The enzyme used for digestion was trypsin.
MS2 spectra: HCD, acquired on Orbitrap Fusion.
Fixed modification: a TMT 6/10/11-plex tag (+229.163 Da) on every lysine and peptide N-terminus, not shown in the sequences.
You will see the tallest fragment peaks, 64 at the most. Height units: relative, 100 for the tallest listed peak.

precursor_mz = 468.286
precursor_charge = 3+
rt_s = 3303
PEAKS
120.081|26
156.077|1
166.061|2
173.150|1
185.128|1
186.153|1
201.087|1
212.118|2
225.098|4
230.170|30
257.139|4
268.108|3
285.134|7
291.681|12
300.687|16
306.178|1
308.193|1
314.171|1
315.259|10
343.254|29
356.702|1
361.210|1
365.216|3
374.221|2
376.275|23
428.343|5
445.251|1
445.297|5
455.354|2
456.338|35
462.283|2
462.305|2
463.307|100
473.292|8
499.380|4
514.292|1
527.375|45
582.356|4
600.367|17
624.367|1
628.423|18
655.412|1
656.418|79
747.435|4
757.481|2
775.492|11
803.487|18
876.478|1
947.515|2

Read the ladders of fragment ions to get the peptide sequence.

The precursor has m/z 468.286 and charge 3+, which gives a neutral mass of 1401.836 Da.

Take water plus a proton (19.018) as the start and read the y series from the C-terminus:
y1 376.275: +357.257 = K(+229.16)
y2 463.307: +87.032 = S
y3 600.367: +137.060 = H
y4 747.435: +147.068 = F
y5 876.478: +129.043 = E
y6 947.515: +71.037 = A
From the end of the y ladder to the whole peptide (MH+): 455.33 = perhaps L/I + L/I, after taking off the terminal +229.16

Reading the b ions from the N-terminus, with a proton (1.007) as the start:
b1 343.254: +342.247 = L/I with the terminal +229.16
b2 456.338: +113.084 = L/I
b3 527.375: +71.037 = A
b4 656.418: +129.043 = E
b5 803.487: +147.069 = F
Between the last b ion and the whole peptide (MH+ - H2O): 581.35 = a stretch that the mass alone does not identify

LIAEFHSK, calculated mass 1401.839 Da, is the peptide that was matched. The mass differences alone cannot distinguish L from I.

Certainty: 99%
Identified fragments:
376.275 y1
463.307 y2
600.367 y3
300.687 y3++
747.435 y4
374.221 y4++
876.478 y5
947.515 y6
343.254 b1
456.338 b2
527.375 b3
656.418 b4
803.487 b5
514.292 b7++
445.297 y2-H2O
582.356 y3-H2O
291.681 y3-H2O++
365.216 y4-H2O++
315.259 a1
428.343 a2
499.380 a3
628.423 a4
775.492 a5
462.283 parent-H2O+++
185.128 internal IA
201.087 internal AE
225.098 internal HS
257.139 internal FH-CO
285.134 internal FH
314.171 internal IAE
120.081 immonium F
230.170 intact tag